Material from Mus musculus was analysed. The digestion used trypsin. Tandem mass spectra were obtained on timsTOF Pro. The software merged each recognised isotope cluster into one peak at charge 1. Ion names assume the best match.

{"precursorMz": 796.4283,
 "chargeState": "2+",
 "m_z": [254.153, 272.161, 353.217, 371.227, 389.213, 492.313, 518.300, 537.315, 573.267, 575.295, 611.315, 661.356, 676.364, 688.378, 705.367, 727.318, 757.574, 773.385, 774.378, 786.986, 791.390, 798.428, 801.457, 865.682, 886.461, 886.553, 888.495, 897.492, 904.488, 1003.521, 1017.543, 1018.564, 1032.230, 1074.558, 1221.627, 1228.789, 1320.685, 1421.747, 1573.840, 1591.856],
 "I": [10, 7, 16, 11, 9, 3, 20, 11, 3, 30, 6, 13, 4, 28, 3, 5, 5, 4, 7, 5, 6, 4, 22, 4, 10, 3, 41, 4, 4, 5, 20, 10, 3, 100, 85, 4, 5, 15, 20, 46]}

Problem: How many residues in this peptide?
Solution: 14 amino acid residues.

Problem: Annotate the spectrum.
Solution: y(3) = 389.213; y(4) = 575.295; y(5) = 688.378; y(6) = 801.457; y(7) = 888.495; y(9) = 1074.558; y(10) = 1221.627; y(10)++ = 611.315; y(11) = 1320.685; y(12) = 1421.747; b(3) = 272.161; b(4) = 371.227; b(5) = 518.300; b(8) = 791.390; b(9) = 904.488; b(10) = 1017.543; b(3)-H2O = 254.153; b(4)-H2O = 353.217; b(8)-H2O = 773.385; b(9)-H2O = 886.461; precursor = 1591.856

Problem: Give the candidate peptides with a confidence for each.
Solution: GITVFGESIIWVDR
How sure: confident

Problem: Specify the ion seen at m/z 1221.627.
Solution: m/z 1221.627 corresponds to y(10), i.e. the last 10 residues (FGESIIWVDR), charge 1+.